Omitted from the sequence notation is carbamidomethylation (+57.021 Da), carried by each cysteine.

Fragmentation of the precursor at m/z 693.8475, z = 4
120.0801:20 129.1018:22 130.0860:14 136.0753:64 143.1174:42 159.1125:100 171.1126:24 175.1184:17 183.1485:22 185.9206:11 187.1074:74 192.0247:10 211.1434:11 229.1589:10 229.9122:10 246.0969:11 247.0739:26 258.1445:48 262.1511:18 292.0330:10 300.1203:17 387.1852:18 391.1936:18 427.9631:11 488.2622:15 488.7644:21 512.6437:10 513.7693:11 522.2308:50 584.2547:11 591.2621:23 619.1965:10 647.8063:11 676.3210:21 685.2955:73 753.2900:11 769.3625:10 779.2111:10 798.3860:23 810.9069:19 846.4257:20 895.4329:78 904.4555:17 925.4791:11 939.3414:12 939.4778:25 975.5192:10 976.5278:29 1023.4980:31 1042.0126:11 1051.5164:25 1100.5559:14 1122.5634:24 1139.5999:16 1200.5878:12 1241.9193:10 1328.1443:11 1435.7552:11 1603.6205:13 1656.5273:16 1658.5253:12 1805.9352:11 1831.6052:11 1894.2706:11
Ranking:
1. SVAVTDVN(deam)GDGRHDLLVGAPLYMESR, probability 99%
Modifications: deamidation on N8
Theoretical neutral mass: 2771.3548 Da
Cleavages seen: 13 of 25
Protein: Integrin alpha-IIb (ITGA2B, P08514)
Observed mass: 2771.361 Da
Order not shown by the fragments: S1-V2, V4-D6, V7-L15, G18-A19
Marked peaks:
- y1, 175.1184
- y2, 262.1511
- y3, 391.1936
- y4, 522.2308
- y5, 685.2955
- y6, 798.3860
- y7, 895.4329
- y9, 1023.4980
- y10, 1122.5634
- y20^2, 1100.5559
- b2, 187.1074
- b3, 258.1445
- b15^2, 769.3625
- b19^2, 939.4778
- y19-H2O^2, 1042.0126
- a2, 159.1125
- internal VA-CO, 143.1174
- internal VA, 171.1126
- internal PL-CO, 183.1485
- internal PL, 211.1434
- internal AVTD, 387.1852
- imm. Y, 136.0753

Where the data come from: The sample derives from Homo sapiens. Experimental condition: clinical group: histologically normal; time: adult; material: platelets; extract: SDS-PAGE gel protein fractionation; method: gel fractionation, LTQ Orbitrap Elite; fraction: 09. Ions fragmented via HCD.